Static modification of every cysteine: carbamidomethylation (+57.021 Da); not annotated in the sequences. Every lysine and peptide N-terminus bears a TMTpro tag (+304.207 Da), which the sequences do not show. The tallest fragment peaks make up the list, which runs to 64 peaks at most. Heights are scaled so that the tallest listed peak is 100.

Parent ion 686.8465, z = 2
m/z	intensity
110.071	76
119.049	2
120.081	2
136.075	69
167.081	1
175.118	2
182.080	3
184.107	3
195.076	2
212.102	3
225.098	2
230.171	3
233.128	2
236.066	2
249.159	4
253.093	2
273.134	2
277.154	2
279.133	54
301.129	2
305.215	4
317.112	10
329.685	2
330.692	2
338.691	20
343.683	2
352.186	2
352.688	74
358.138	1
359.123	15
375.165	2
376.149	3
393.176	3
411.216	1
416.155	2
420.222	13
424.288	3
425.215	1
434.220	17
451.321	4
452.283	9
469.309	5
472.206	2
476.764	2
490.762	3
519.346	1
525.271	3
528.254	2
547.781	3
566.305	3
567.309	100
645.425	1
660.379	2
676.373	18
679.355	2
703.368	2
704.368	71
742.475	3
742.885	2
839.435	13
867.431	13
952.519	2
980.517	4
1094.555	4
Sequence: FDHYLNPY, very high
Molecular formula: C60[13C]7H90N12[15N]2O17
Calculated monoisotopic mass: 1371.6784 Da
Error: +0.0 ppm
Share of listed intensity explained: 73%
Cleavages seen: 7 of 7
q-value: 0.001
Source protein: Splicing factor, suppressor of white-apricot homolog (SFSWAP, Q12872)
Neutral mass: 1371.678 Da
Termini: one end was not made by the enzyme
Fragment assignments:
immonium H	110.071
immonium F	120.081
immonium Y	136.075
y1+	182.080
int NP-CO	184.107
int NP	212.102
int DH-CO	225.098
int YL-CO	249.159
int DH	253.093
int HY-CO	273.134
int YL	277.154
y2+	279.133
int HY	301.129
whole tag	305.215
y3-H2O+	375.165
y3-NH3+	376.149
y3+	393.176
int DHY	416.155
a1+	424.288
b4-H2O++	425.215
b4++	434.220
b1+	452.283
b5++	490.762
int HYLN	528.254
b6++	547.781
b2+	567.309
a3+	676.373
b3+	704.368
a4+	839.435
b4+	867.431
a5+	952.519
b5+	980.517
b6+	1094.555

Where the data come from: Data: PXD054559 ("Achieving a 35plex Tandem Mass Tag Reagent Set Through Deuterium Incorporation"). Sample from Homo sapiens. Peptides were generated by digestion with trypsin. MS2 fragmentation method: HCD.